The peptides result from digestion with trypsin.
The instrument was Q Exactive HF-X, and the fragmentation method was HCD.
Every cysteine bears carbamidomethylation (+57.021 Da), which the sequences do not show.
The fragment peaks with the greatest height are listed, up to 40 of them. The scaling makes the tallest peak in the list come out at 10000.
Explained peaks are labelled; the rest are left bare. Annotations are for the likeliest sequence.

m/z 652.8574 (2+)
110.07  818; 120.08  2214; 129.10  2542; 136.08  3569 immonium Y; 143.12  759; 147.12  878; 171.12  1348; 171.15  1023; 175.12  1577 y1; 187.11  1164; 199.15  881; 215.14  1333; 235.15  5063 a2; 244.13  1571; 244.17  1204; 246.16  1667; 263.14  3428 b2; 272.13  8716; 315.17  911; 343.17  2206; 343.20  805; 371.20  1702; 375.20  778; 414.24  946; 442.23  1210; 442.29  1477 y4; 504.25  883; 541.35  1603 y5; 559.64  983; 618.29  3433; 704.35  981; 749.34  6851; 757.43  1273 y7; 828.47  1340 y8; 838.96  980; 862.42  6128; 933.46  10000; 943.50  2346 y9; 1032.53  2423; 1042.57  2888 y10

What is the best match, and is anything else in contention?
{"YVVDATDVPLGR": "99%"}